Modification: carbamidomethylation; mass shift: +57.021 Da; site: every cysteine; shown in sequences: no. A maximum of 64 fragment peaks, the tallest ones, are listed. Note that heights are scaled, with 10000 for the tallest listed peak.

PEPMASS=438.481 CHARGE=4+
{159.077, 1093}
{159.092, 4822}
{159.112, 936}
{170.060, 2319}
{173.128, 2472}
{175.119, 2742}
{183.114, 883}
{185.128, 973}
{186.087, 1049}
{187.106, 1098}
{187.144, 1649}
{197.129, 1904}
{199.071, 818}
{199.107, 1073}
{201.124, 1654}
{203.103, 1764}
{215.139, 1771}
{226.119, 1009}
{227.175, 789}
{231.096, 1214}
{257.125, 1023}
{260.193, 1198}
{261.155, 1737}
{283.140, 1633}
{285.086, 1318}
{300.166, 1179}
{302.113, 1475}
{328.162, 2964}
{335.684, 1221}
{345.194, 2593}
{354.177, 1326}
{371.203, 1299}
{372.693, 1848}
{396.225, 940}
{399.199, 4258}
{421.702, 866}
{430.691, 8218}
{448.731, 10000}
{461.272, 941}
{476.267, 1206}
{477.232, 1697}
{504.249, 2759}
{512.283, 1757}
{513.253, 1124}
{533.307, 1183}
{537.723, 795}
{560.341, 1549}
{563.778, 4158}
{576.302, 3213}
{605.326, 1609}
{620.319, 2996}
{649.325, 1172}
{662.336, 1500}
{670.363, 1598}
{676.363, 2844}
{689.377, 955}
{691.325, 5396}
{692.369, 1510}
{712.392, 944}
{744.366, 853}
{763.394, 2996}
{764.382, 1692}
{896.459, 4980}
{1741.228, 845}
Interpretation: AGGAAAIITEPEHTKER (99%)
Mods: none; Monoisotopic mass: 1749.9010 Da; Intensity explained: 36%; Cleavages seen: 11 of 16; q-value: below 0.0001; Protein: Protein RCC2 (Rcc2, A0A3L7I8Y1); Position in protein: 76-92; Species: Cricetulus griseus; Neutral mass: 1749.895 Da; Residues the ladder does not order: A1-G3, P11-E12, T14-E16
Fragment assignments:
175.119: y1
186.087: b3
257.125: b4
300.166: a5
328.162: b5
335.684: y5++
371.203: a6
399.199: b6
448.731: y7++
504.249: y8-H2O++
512.283: b7
513.253: y8++
533.307: y4
563.778: y9++
620.319: y10++
670.363: y5
896.459: y7

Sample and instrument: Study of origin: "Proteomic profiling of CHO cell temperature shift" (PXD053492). Material from Cricetulus griseus was analysed. Sample conditions: strain: CHO-K1 (monoclonal antibody producing); material: cells; medium: SFM-II; treatment: temperature shift to 31 °C. enzyme=trypsin. The mass spectrometer used was Orbitrap Eclipse, with HCD as the fragmentation method.